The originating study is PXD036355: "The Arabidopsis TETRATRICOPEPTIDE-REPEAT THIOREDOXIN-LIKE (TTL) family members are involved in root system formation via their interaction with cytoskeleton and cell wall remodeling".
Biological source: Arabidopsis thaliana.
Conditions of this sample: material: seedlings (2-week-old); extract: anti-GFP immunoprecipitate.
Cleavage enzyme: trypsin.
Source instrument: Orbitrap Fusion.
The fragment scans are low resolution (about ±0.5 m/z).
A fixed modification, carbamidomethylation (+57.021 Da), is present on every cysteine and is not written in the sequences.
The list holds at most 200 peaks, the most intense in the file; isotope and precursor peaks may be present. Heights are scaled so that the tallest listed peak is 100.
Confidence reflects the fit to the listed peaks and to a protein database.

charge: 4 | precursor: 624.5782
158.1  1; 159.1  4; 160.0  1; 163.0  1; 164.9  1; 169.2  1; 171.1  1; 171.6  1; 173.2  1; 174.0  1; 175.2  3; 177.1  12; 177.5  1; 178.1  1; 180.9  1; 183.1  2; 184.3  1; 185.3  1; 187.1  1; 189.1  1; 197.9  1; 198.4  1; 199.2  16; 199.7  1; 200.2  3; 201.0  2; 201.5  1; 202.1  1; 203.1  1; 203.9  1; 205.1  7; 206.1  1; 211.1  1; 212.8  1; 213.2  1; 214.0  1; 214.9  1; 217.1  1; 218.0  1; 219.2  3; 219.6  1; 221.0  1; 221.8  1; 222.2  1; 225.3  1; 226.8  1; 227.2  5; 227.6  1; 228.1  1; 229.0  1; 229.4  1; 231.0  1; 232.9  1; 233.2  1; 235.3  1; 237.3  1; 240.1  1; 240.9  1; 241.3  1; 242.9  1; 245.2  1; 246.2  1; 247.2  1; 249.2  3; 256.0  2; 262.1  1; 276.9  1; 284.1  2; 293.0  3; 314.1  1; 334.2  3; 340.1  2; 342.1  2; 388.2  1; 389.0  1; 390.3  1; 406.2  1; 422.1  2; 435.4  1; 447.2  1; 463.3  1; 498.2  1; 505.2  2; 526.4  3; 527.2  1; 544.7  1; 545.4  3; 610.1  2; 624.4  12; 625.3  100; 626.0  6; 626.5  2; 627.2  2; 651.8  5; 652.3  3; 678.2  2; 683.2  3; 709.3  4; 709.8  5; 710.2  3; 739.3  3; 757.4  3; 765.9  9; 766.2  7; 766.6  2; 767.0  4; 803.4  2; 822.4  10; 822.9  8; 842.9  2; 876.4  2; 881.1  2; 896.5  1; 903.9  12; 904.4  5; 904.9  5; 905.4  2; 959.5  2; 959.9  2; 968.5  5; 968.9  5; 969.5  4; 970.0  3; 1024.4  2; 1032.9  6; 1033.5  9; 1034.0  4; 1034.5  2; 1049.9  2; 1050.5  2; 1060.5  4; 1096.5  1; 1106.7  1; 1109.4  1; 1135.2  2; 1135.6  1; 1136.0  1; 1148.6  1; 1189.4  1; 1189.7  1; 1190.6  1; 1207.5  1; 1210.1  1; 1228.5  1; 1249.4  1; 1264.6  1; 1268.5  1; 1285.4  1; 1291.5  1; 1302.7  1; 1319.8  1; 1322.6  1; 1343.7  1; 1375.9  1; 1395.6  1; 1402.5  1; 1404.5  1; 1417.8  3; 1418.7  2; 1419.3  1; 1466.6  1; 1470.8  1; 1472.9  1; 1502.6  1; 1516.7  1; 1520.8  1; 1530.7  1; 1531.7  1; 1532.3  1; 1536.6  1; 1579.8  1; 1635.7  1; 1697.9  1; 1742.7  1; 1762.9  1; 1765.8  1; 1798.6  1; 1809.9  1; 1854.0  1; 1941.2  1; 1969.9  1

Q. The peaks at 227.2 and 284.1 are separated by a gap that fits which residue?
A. The separation is 56.9, consistent with glycine (G) at residue mass 57.0.

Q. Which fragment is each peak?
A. 158.1: y1-NH3; 175.2: y1; 199.2: a2; 227.2: b2; 284.1: b3; 545.4: y4; 651.8: y10^2; 765.9: y12^2; 803.4: y6; 822.4: y13^2; 903.9: y14^2; 959.5: y15-H2O^2; 968.9: y15^2; 1033.5: y16^2; 1050.5: a9; 1060.5: y8; 1106.7: y17^2; 1135.2: y18^2; 1189.4: y9; 1302.7: y10; 1417.8: y11; 1418.7: y11 M+1; 1530.7: y12; 1531.7: y12 M+1

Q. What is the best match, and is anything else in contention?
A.
1) LIGFEEYILDLEKEEEELKR 0.99

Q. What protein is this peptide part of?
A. Pre-mRNA-processing protein 40A (PRP40A, B6EUA9), residues 584 to 603 (other genes whose proteins hold it: 2).

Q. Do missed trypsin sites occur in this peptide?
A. Missed cleavages: 2; C-terminal to K13 and K19.

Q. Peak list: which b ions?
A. b2 and b3.